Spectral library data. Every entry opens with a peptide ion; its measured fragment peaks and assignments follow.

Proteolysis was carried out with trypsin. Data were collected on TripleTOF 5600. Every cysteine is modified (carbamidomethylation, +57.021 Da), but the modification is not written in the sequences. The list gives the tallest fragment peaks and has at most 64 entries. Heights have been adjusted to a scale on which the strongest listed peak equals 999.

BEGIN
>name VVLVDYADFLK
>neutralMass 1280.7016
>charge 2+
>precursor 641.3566
picco 102.0665: 50
picco 133.0879: 799
picco 145.0832: 91
picco 171.1518: 232 "a2"
picco 177.1131: 311
picco 185.1643: 95
picco 199.1428: 264 "b2"
picco 213.1669: 54
picco 215.1272: 42
picco 221.1391: 100
picco 233.1649: 54
picco 235.1121: 62
picco 239.1481: 66
picco 251.1036: 150
picco 260.1971: 66 "y2"
picco 265.1667: 91
picco 283.1768: 66
picco 312.2297: 282 "b3"
picco 327.1983: 79
picco 350.1349: 124 "internal DYA"
picco 383.2216: 79
picco 397.2426: 50
picco 407.2674: 75 "y3"
picco 415.2497: 55
picco 459.2742: 87
picco 465.1637: 108
picco 503.3041: 37
picco 522.2867: 96 "y4"
picco 542.2853: 54 "y9²⁺"
picco 566.2130: 41
picco 593.3315: 62 "y5"
picco 612.2324: 95
picco 677.2944: 55
picco 729.8838: 25
picco 756.3834: 228 "y6"
picco 786.2347: 25
picco 817.4279: 34
picco 824.3708: 79
picco 836.3619: 25
picco 841.4951: 25
picco 871.4170: 737 "y7"
picco 875.4744: 25
picco 883.4539: 25
picco 902.2990: 25
picco 922.4500: 25
picco 929.5462: 29
picco 937.4601: 50
picco 970.4827: 460 "y8"
picco 973.6009: 37
picco 1017.6133: 50
picco 1061.6168: 54
picco 1083.5676: 999 "y9"
picco 1105.6179: 50
picco 1182.6276: 50 "y10"
picco 1182.6979: 12
picco 1183.6896: 25
picco 1236.5786: 25
picco 1236.6691: 12
picco 1439.4509: 12
picco 1484.6047: 12
picco 1499.7489: 12
picco 1539.4701: 12
picco 1553.8712: 12
picco 1681.8792: 13
END
How sure: high

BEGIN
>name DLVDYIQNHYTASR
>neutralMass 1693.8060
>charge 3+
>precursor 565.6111
picco 101.0702: 31 "imm Q"
picco 110.0704: 110 "imm H"
picco 136.0778: 325 "imm Y"
picco 156.0996: 53
picco 175.1211: 72 "y1"
picco 183.1128: 48
picco 191.0801: 36
picco 201.1227: 999 "a2"
picco 215.1035: 53 "internal VD"
picco 225.1018: 39
picco 229.1189: 440 "b2"
picco 242.1455: 51
picco 249.1616: 67
picco 251.1008: 429
picco 252.1090: 61 "internal NH"
picco 262.1446: 68
picco 277.1599: 51
picco 279.1021: 111
picco 301.1307: 86 "internal HY"
picco 316.1616: 39 "y3-NH3"
picco 318.1250: 77
picco 328.1838: 70 "b3"
picco 333.1836: 61
picco 335.1531: 39
picco 363.1393: 111
picco 378.1657: 195 "internal VDY"
picco 380.1718: 58 "internal QNH"
picco 392.1921: 49
picco 415.1801: 88
picco 434.2383: 238 "y4"
picco 471.2289: 39
picco 479.7337: 55 "y8-H2O²⁺"
picco 488.7352: 53 "y8²⁺"
picco 489.2249: 39
picco 520.2358: 39
picco 526.2045: 63
picco 545.2781: 128 "y9²⁺"
picco 588.2744: 41 "b5-H2O"
picco 597.2972: 436 "y5"
picco 609.2372: 43
picco 618.2967: 53 "y10-NH3²⁺"
picco 626.8118: 262 "y10²⁺"
picco 627.2607: 46
picco 628.3309: 41
picco 656.3170: 58
picco 724.8497: 36 "y12-H2O²⁺"
picco 725.3409: 39 "y12-NH3²⁺"
picco 735.3593: 46
picco 771.3499: 48
picco 795.3864: 36
picco 814.3593: 58
picco 831.3700: 39 "y7-NH3"
picco 848.4070: 450 "y7"
picco 958.4678: 55
picco 959.4283: 152
picco 959.4314: 64 "y8-NH3"
picco 976.4659: 374 "y8"
picco 987.4297: 36
picco 1072.5044: 51
picco 1089.5343: 120 "y9"
picco 1090.5660: 36
picco 1252.6101: 46 "y10"
picco 1367.6399: 662 "y11"
picco 1466.7115: 749 "y12"
END
How sure: high

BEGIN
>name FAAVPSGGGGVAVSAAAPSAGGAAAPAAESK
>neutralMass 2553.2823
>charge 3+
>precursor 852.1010
picco 219.1133: 91 "b2"
picco 234.1451: 73 "y2"
picco 238.1161: 85
picco 240.1303: 49
picco 290.1489: 407 "b3"
picco 313.1525: 49 "internal PSAG"
picco 345.1830: 55 "y3-H2O"
picco 361.2232: 231 "a4"
picco 363.1869: 85 "y3"
picco 369.1803: 67
picco 389.2196: 405 "b4"
picco 435.2273: 41
picco 441.2051: 110 "internal PSAGGA"
picco 484.2518: 49
picco 494.2365: 61
picco 512.2483: 243
picco 535.7878: 42
picco 565.2750: 67
picco 570.3055: 49
picco 583.2856: 322
picco 602.3136: 622 "y6"
picco 654.3227: 85
picco 664.3292: 37
picco 670.3184: 49
picco 673.3556: 354 "y7"
picco 682.3464: 162
picco 744.3875: 346 "y8"
picco 751.3824: 121
picco 769.3887: 43
picco 781.4224: 42
picco 803.3813: 121
picco 815.4186: 188 "y9"
picco 822.4047: 86
picco 840.4234: 49
picco 870.4307: 49
picco 872.4404: 305 "y10"
picco 900.4514: 123 "b11"
picco 911.4557: 154 "y11-H2O"
picco 929.4690: 505 "y11"
picco 930.4884: 85
picco 941.4700: 79
picco 951.4478: 55
picco 971.5038: 121 "b12"
picco 972.4875: 36
picco 976.9861: 55
picco 977.5013: 85
picco 982.4999: 201 "y12-H2O"
picco 983.4781: 67 "y12-NH3"
picco 1000.5078: 164 "y12"
picco 1070.5570: 125 "b13"
picco 1083.5464: 116 "y27²⁺"
picco 1087.5348: 136 "y13"
picco 1139.5795: 50 "b14-H2O"
picco 1166.5942: 43 "y14-H2O"
picco 1184.5898: 443 "y14"
picco 1184.5955: 999
picco 1210.6219: 134 "b15-H2O"
picco 1228.6372: 49 "b15"
picco 1255.6245: 152 "y15"
picco 1255.6385: 60
picco 1299.6578: 152
picco 1299.6788: 121 "b16"
picco 1370.7035: 777 "b17"
picco 1810.8981: 67 "b23"
END
How sure: high